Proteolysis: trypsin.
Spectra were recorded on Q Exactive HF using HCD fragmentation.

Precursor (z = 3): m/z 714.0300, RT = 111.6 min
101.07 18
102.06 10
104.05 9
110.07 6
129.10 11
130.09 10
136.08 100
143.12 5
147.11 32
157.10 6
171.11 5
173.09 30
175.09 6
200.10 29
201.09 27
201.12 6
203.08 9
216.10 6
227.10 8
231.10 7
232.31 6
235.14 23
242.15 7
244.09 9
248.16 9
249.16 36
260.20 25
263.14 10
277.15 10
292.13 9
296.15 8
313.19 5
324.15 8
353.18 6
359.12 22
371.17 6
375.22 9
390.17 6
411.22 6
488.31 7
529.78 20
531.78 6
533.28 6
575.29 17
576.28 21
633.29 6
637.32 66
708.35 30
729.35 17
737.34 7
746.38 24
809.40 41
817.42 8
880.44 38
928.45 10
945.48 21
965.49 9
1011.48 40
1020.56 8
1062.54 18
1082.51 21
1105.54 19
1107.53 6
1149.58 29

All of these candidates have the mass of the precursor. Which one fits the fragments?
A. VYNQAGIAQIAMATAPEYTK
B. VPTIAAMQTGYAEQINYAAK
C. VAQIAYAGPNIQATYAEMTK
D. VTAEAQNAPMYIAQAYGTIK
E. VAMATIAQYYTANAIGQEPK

VYNQAGIAQIAMATAPEYTK, choice A.

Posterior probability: 0.99
Assigned peaks: 147.11 (y1), 248.16 (y2), 411.22 (y3), 637.32 (y5), 708.35 (y6), 809.40 (y7), 880.44 (y8), 1011.48 (y9), 1082.51 (y10), 263.14 (b2), 576.28 (b5), 633.29 (b6), 746.38 (b7), 817.42 (b8), 945.48 (b9), 129.10 (y1-H2O), 130.09 (y1-NH3), 729.35 (b7-NH3), 928.45 (b9-NH3), 235.14 (a2), 143.12 (internal-GI-CO), 171.11 (internal-GI), 173.09 (internal-AT), 175.09 (internal-AM-CO), 200.10 (internal-QA), 203.08 (internal-AM), 227.10 (internal-PE), 242.15 (internal-QI), 313.19 (internal-IAQ), 371.17 (internal-NQAG), 390.17 (internal-PEY), 101.07 (immonium Q), 102.06 (immonium E), 104.05 (immonium M), 136.08 (immonium Y)